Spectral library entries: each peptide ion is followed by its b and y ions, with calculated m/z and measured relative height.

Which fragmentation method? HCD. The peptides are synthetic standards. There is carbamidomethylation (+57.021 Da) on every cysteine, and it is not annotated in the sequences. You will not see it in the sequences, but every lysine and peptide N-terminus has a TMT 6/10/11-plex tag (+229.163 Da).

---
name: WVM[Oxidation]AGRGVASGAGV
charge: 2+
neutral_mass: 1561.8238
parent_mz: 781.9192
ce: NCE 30
masses: [118.086, 175.108, 246.145, 303.166, 390.198, 416.250, 461.235, 515.318, 551.805, 587.324, 617.325, 630.840, 659.350, 662.353, 694.869, 723.380, 733.390, 790.412, 830.448, 901.485, 946.513, 1048.520, 1102.603, 1147.589, 1173.640]
heights: [5.1, 21.8, 7.7, 7.7, 17.9, 100.0, 11.5, 60.3, 11.5, 12.8, 5.1, 15.4, 25.6, 14.1, 47.4, 51.3, 7.7, 3.8, 17.9, 23.1, 3.8, 19.2, 3.8, 29.5, 5.1]
annotation: ["y1+", "y2+", "y3+", "y4+", "y5+", "b1+", "y6+", "b2+", "b8++", "b9++", "y8+", "b10++", "b11++", "b3+", "b12++", "b13++", "b4+", "b5+", "y10+", "y11+", "b6+", "y12+", "b8+", "y13+", "b9+"]

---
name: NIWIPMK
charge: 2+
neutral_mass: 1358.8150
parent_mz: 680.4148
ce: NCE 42
masses: [344.213, 376.276, 457.297, 507.316, 604.369, 643.377, 717.453, 756.461, 903.532]
heights: [100.0, 47.0, 73.0, 10.0, 97.0, 49.0, 11.0, 15.0, 3.0]
annotation: ["b1+", "y1+", "b2+", "y2+", "y3+", "b3+", "y4+", "b4+", "y5+"]

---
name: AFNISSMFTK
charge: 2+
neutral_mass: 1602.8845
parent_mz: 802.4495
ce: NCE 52
masses: [301.207, 376.276, 448.276, 477.323, 562.319, 624.392, 675.403, 762.435, 849.467]
heights: [100.0, 16.0, 39.0, 8.0, 36.0, 2.0, 6.0, 4.0, 2.0]
annotation: ["b1+", "y1+", "b2+", "y2+", "b3+", "y3+", "b4+", "b5+", "b6+"]